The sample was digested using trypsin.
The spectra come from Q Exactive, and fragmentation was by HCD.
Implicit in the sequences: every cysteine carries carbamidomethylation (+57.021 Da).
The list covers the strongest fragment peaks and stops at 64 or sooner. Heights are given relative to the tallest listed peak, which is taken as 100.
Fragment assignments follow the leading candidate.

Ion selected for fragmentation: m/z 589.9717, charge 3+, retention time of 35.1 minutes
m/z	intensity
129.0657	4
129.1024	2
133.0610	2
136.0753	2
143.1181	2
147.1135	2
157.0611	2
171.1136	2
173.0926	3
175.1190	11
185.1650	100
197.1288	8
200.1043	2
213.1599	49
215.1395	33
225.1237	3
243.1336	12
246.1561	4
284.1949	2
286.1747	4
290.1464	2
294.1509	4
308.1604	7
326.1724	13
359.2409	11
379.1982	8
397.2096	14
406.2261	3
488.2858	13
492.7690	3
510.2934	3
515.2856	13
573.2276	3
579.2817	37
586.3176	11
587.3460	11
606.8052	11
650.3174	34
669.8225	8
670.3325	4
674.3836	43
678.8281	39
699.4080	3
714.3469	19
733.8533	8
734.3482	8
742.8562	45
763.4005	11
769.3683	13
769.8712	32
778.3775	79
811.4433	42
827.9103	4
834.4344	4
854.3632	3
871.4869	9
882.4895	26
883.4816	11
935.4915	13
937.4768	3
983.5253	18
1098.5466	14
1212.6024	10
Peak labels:
175.1190  y1
246.1561  y2
359.2409  y3
488.2858  y4
587.3460  y5
674.3836  y6
811.4433  y7
406.2261  y7²⁺
882.4895  y8
983.5253  y9
1098.5466  y10
1212.6024  y11
606.8052  y11²⁺
650.3174  y12²⁺
678.8281  y13²⁺
714.3469  y14²⁺
742.8562  y15²⁺
778.3775  y16²⁺
827.9103  y17²⁺
213.1599  b2
284.1949  b3
669.8225  y13-H2O²⁺
733.8533  y15-H2O²⁺
734.3482  y15-NH3²⁺
769.3683  y16-H2O²⁺
769.8712  y16-NH3²⁺
185.1650  a2
129.0657  internal AG
143.1181  internal VA-CO
171.1136  internal VA
173.0926  internal TA
200.1043  internal AGA
First choice: IVAGAGSNDTAHSVELAR
Confidence: very high, 99%
Formula: C73H122N24O27
Monoisotopic mass: 1766.8911 Da
Intensity explained: 73%
Residues the ladder does not order: none
Probable second peptide in the scan: EITALAPSTM(ox)K (2+), giving y1 147.1135, b2 243.1336, y2 294.1509, y5 579.2817, y7 763.4005, y8 834.4344, y9 935.4915